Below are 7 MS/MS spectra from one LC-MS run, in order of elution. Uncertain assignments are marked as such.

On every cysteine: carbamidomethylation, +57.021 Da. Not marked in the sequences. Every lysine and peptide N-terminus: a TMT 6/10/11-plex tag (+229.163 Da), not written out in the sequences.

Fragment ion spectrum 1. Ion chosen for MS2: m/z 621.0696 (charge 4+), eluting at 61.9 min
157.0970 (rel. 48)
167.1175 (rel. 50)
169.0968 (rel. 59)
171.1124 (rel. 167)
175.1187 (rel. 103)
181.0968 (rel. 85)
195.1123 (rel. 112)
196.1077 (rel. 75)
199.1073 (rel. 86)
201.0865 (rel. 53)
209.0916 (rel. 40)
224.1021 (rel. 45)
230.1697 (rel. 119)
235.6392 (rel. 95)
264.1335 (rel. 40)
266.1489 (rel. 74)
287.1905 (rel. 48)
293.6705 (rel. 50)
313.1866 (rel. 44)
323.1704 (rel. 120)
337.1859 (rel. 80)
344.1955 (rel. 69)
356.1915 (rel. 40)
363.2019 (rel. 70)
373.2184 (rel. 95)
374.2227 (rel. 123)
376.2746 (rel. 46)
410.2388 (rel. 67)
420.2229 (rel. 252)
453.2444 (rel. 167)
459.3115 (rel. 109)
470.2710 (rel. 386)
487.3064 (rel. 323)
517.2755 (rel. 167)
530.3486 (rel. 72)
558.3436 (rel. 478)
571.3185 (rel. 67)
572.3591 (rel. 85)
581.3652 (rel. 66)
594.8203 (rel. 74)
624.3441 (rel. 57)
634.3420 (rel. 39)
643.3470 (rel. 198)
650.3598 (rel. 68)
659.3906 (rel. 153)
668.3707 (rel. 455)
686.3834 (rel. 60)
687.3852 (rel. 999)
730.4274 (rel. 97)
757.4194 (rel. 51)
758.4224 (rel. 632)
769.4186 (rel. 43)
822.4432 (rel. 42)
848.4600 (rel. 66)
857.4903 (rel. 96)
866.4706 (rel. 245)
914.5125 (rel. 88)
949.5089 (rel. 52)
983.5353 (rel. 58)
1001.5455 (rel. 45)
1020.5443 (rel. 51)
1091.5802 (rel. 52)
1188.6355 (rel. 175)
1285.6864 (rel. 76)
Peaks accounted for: 175.1187 y1+ +R, 373.2184 y3+ +PT, 470.2710 y4+ +P, 235.6392 y4++, 571.3185 y5+ +T, 668.3707 y6+ +P, 769.4186 y7+ +T, 866.4706 y8+ +P, 287.1905 b1+ +G, 374.2227 b2+ +S, 487.3064 b3+ +L, 558.3436 b4+ +A, 687.3852 b5+ +E, 758.4224 b6+ +A, 857.4903 b7+ +V, 914.5125 b8+ +G, 1001.5455 b9+ +S, 356.1915 y3-NH3+, 453.2444 y4-NH3+, 650.3598 y6-H2O+, 848.4600 y8-H2O+, 949.5089 y9-H3PO4+, 1020.5443 y10-H3PO4+, 1091.5802 y11-H3PO4+, 1188.6355 y12-H3PO4+, 594.8203 y12-H3PO4++, 1285.6864 y13-H3PO4+, 643.3470 y13-H3PO4++, 983.5353 b9-H2O+, 459.3115 a3+, 530.3486 a4+, 659.3906 a5+, 730.4274 a6+, 157.0970 internal VG, 167.1175 internal PP-CO, 169.0968 internal PA, 171.1124 internal AV, 181.0968 internal PT-H2O, 195.1123 internal PP, 199.1073 internal PT, 201.0865 internal AE, 266.1489 internal PPA, 337.1859 internal PPAA, 363.2019 internal PPPA, 230.1697 tag ion
Top hit: GSLAEAVGSPPPAAT(+79.97)PTPTPPTR
How sure: almost certain

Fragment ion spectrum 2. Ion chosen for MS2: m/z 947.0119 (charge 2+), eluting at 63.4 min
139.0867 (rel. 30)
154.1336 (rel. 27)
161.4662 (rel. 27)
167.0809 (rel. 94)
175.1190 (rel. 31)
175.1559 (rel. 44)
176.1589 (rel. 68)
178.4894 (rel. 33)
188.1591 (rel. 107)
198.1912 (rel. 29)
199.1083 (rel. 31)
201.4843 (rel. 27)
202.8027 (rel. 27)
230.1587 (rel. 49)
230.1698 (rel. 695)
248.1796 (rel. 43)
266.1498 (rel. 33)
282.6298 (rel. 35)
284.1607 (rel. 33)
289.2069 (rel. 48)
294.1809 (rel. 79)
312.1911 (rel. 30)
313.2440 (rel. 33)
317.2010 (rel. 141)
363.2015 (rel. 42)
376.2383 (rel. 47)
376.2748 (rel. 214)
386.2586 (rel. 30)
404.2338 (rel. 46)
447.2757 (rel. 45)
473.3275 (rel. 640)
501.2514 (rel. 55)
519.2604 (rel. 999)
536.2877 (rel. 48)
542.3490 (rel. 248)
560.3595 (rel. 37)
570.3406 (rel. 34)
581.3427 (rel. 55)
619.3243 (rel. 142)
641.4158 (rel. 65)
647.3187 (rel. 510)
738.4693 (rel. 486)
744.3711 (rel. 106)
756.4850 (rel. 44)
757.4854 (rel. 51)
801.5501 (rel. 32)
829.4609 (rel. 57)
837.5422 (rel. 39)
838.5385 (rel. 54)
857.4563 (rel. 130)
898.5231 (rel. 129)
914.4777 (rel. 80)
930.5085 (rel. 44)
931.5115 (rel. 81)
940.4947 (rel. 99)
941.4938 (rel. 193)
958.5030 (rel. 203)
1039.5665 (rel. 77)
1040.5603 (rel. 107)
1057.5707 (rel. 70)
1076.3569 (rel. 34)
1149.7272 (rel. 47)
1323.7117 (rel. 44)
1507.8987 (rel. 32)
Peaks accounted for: 376.2748 y1+ +K, 473.3275 y2+ +P, 317.2010 b1+ +S, 404.2338 b2+ +S, 519.2604 b3+ +D, 647.3187 b4+ +Q, 744.3711 b5+ +P, 857.4563 b6+ +L, 958.5030 b7+ +T, 1057.5707 b8+ +V, 542.3490 y3-H3PO4+, 641.4158 y4-H3PO4+, 738.4693 y5-H3PO4+, 837.5422 y6-H3PO4+, 501.2514 b3-H2O+, 940.4947 b7-H2O+, 1039.5665 b8-H2O+, 289.2069 a1+, 376.2383 a2+, 619.3243 a4+, 829.4609 a6+, 930.5085 a7+, 294.1809 internal PLT-H2O, 312.1911 internal PLT, 230.1698 tag ion
Top hit: SSDQPLTVPVS(+79.97)PK
How sure: almost certain

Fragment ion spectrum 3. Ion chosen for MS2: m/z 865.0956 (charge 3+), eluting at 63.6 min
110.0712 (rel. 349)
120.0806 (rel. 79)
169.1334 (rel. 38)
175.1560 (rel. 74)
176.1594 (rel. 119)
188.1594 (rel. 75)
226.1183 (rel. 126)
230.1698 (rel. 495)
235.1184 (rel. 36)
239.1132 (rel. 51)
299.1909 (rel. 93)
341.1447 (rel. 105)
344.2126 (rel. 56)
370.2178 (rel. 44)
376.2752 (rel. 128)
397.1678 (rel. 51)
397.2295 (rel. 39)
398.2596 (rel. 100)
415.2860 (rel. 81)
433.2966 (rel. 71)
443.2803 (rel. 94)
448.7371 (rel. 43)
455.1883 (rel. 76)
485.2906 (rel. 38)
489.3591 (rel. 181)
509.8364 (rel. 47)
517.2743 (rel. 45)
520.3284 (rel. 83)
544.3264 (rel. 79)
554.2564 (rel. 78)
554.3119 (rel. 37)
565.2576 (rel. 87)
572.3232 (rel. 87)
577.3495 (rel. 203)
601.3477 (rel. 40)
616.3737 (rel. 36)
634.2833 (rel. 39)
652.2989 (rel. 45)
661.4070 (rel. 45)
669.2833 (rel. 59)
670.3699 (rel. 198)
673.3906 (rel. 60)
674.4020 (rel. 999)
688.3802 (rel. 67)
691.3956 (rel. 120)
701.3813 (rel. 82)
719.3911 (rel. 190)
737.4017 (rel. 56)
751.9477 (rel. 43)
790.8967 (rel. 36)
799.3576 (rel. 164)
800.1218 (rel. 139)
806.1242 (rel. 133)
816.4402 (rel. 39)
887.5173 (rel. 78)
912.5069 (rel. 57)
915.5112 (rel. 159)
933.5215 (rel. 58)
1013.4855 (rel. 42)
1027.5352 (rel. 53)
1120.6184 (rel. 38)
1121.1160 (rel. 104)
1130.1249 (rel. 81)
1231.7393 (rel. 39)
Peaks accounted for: 376.2752 y1+ +K, 433.2966 y2+ +G, 520.3284 y3+ +S, 577.3495 y4+ +G, 674.4020 y5+ +P, 912.5069 y7+ +TH, 1027.5352 y8+ +D, 790.8967 y13++, 397.1678 b1+ +S(+79.97), 1013.4855 b7+, 415.2860 y2-H2O+, 397.2295 y6-H2O++, 398.2596 b2-H3PO4+, 485.2906 b3-H3PO4+, 565.2576 b3-H2O+, 572.3232 b4-H3PO4+, 719.3911 b5-H3PO4+, 799.3576 b5-H2O+, 816.4402 b6-H3PO4+, 915.5112 b7-H3PO4+, 226.1183 internal PQ, 235.1184 internal HP, 239.1132 internal TH, 341.1447 internal PQD, 455.1883 internal PQDN, 554.2564 internal PQDNV, 669.2833 internal PQDNVD, 110.0712 imm H, 120.0806 imm F, 230.1698 tag ion
Top hit: S(+79.97)VSSFPVPQDNVDTHPGSGK
How sure: almost certain

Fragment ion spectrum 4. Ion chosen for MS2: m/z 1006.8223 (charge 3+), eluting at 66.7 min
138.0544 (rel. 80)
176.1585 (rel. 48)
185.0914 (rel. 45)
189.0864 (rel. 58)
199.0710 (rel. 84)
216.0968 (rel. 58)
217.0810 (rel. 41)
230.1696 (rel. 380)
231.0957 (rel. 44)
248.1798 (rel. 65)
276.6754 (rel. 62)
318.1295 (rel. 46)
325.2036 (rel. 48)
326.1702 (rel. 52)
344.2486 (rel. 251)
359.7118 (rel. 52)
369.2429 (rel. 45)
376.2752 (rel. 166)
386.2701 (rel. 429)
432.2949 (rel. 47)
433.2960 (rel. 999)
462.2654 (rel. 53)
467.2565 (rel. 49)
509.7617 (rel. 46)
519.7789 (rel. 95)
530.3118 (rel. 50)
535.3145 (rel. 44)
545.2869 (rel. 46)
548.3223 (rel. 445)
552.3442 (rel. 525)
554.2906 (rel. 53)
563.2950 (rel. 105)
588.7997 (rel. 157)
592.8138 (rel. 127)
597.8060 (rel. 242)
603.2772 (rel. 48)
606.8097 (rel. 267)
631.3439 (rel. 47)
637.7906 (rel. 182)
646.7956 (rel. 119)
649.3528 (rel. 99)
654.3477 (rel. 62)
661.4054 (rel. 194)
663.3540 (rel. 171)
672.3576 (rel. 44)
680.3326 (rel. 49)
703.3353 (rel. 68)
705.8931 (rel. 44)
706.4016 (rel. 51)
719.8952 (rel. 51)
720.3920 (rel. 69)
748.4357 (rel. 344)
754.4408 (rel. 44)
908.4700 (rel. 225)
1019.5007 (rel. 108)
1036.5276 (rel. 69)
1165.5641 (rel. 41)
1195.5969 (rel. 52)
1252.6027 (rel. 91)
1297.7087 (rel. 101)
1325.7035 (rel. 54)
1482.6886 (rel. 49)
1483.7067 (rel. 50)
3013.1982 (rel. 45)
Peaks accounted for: 376.2752 y1+ +K, 433.2960 y2+ +G, 548.3223 y3+ +D, 661.4054 y4+ +L, 748.4357 y5+ +S, 908.4700 y6+ +C, 1036.5276 y7+ +Q, 1165.5641 y8+ +E, 1252.6027 y9+ +S, 1482.6886 y11+ +TE, 386.2701 b1+ +R, 530.3118 y3-H2O+, 1019.5007 y7-NH3+, 509.7617 y7-H2O++, 552.3442 b3-H3PO4+, 276.6754 b3-H3PO4++, 325.2036 b4-H3PO4++, 519.7789 b8-H3PO4++, 563.2950 b9-H3PO4++, 603.2772 b9-H2O++, 606.8097 b10-H3PO4++, 646.7956 b10-H2O++, 1325.7035 b11-H3PO4+, 663.3540 b11-H3PO4++, 703.3353 b11-H2O++, 719.8952 b12-H3PO4++, 185.0914 internal PS, 189.0864 internal ES-CO, 199.0710 internal ES-H2O, 216.0968 internal SQ, 217.0810 internal ES, 231.0957 internal TE, 318.1295 internal TES, 230.1696 tag ion, 720.3920 b12-H3PO4++ M+1
Top hit: RPS(+79.97)PSSQSSSLLTESEQCSLDGK
How sure: highly likely
Next best: RPSPSSQS(+79.97)SSLLTESEQCSLDGK (less likely)

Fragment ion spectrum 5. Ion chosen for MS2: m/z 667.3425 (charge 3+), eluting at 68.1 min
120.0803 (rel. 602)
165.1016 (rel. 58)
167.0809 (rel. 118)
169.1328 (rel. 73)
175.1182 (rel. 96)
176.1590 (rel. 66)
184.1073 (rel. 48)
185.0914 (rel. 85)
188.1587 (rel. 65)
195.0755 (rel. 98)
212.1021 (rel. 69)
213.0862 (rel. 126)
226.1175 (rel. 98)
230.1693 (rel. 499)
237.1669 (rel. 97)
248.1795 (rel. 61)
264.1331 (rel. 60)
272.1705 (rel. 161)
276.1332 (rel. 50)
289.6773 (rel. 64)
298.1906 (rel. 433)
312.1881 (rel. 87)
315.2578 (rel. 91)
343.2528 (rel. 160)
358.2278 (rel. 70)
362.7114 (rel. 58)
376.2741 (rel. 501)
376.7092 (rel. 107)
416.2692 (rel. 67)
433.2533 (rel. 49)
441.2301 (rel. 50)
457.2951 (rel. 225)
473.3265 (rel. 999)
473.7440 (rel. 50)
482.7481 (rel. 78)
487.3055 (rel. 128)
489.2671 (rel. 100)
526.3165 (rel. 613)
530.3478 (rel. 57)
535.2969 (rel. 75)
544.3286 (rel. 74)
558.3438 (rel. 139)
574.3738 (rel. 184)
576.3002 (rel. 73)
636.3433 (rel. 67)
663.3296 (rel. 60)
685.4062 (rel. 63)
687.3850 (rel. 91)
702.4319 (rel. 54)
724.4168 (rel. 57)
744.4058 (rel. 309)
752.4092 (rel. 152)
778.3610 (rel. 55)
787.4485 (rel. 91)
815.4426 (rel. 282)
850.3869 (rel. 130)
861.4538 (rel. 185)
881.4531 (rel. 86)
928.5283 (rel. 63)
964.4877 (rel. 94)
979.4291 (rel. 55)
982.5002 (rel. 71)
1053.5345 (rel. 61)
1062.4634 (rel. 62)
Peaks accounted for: 376.2741 y1+ +K, 473.3265 y2+ +P, 237.1669 y2++, 574.3738 y3+ +T, 702.4319 y4+ +Q, 343.2528 b1+ +L, 457.2951 b2+ +N, 850.3869 b5+ +S(+79.97)PE, 979.4291 b6+ +E, 685.4062 y4-NH3+, 526.3165 b3-H3PO4+, 752.4092 b5-H3PO4+, 881.4531 b6-H3PO4+, 982.5002 b7-H3PO4+, 1062.4634 b7-H2O+, 1053.5345 b8-H3PO4+, 315.2578 a1+, 276.1332 internal FQ, 120.0803 imm F, 230.1693 tag ion
Top hit: LNS(+79.97)PEETAFQTPK
How sure: almost certain

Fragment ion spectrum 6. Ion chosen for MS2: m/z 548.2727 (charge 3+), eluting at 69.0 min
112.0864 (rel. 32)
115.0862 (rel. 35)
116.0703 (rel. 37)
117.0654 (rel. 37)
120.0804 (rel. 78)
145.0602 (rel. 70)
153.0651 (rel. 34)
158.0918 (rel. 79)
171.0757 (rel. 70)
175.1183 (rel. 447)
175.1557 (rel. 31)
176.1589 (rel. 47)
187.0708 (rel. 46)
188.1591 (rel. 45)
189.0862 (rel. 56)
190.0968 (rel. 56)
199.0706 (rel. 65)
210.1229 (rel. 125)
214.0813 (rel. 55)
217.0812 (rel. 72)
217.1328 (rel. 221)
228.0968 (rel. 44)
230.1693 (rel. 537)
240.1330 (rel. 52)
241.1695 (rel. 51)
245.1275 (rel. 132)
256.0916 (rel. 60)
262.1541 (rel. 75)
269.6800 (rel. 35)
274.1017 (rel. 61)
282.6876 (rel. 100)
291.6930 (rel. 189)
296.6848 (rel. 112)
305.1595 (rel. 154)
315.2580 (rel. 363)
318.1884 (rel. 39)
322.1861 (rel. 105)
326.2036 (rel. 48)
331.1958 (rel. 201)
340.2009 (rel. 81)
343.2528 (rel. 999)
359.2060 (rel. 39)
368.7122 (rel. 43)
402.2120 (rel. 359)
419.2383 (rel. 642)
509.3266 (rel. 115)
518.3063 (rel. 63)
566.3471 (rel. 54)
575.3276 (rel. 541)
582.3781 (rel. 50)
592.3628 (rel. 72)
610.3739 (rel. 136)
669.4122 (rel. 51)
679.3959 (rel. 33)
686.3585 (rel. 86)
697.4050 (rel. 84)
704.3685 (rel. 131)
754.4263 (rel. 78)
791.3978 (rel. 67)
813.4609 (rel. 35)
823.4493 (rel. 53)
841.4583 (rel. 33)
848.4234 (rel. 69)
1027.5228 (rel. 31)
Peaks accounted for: 175.1183 y1+ +R, 322.1861 y2+ +F, 419.2383 y3+ +P, 210.1229 y3++, 518.3063 y4+ +V, 575.3276 y5+ +G, 704.3685 y6+ +E, 791.3978 y7+ +S, 848.4234 y8+ +G, 343.2528 b1+ +L, 158.0918 y1-NH3+, 305.1595 y2-NH3+, 402.2120 y3-NH3+, 686.3585 y6-H2O+, 509.3266 b3-H3PO4+, 610.3739 b4-H3PO4+, 697.4050 b5-H3PO4+, 754.4263 b6-H3PO4+, 841.4583 b7-H3PO4+, 1027.5228 b9-H3PO4+, 315.2580 a1+, 117.0654 internal SG-CO, 145.0602 internal SG, 171.0757 internal TS-H2O, 187.0708 internal EG, 189.0862 internal TS, 199.0706 internal SE-H2O, 217.0812 internal SE, 217.1328 internal PF-CO, 245.1275 internal PF, 256.0916 internal GSE-H2O, 274.1017 internal GSE, 112.0864 imm R-NH3, 120.0804 imm F, 230.1693 tag ion
Top hit: LPS(+79.97)TSGSEGVPFR
How sure: about even
Next best: LPST(+79.97)SGSEGVPFR (less likely); LPSTS(+79.97)GSEGVPFR (less likely)

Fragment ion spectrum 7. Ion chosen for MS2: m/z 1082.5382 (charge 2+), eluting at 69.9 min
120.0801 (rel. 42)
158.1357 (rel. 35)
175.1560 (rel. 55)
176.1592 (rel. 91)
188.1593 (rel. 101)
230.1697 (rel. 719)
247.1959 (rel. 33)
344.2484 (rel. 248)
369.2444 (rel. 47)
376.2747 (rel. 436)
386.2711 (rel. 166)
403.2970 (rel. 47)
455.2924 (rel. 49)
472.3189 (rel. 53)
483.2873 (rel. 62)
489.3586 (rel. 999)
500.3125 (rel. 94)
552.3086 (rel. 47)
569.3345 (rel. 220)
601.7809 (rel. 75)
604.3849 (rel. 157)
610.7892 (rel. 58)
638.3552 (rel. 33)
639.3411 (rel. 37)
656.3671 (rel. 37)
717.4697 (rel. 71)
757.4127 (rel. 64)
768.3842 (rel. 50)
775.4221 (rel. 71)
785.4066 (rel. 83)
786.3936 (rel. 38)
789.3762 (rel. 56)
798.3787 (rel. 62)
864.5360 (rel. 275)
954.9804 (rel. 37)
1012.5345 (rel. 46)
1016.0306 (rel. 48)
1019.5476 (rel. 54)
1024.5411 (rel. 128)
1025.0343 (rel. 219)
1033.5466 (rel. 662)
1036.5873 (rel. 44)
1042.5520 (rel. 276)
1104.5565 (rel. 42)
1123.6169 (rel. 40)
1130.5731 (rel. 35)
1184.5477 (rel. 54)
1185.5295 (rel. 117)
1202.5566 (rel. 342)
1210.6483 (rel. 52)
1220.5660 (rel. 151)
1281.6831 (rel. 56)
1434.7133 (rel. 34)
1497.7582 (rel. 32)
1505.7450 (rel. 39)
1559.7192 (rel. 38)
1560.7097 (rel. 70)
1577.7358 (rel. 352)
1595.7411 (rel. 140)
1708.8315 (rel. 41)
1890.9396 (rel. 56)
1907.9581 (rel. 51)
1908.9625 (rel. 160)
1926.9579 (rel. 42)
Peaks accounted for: 376.2747 y1+ +K, 489.3586 y2+ +L, 604.3849 y3+ +D, 717.4697 y4+ +L, 864.5360 y5+ +F, 1036.5873 y7+ +GD, 1123.6169 y8+ +S, 1210.6483 y9+ +S, 1281.6831 y10+ +A, 1497.7582 y12+ +SE, 386.2711 b1+ +R, 500.3125 b2+ +N, 483.2873 b2-NH3+, 569.3345 b3-H3PO4+, 656.3671 b4-H3PO4+, 785.4066 b5-H3PO4+, 1202.5566 b10-H3PO4+, 601.7809 b10-H3PO4++, 1577.7358 b13-H3PO4+, 789.3762 b13-H3PO4++, 472.3189 a2+, 1033.5466 parent-H3PO4++, 120.0801 imm F, 230.1697 tag ion
Top hit: RNS(+79.97)SEASSGDFLDLK
How sure: almost certain

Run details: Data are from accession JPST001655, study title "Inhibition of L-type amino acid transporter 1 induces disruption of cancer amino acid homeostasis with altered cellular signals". The sample was obtained from Homo sapiens. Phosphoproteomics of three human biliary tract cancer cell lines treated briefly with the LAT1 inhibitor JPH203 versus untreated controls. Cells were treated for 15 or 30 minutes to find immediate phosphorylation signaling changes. Experimental condition: material: biliary tract cancer cells; strain: KKU-100; time: 30 min; extract: Fe(III)-IMAC phosphopeptide enrichment. Proteins were subjected to digestion with trypsin. The mass spectrometer was Q Exactive.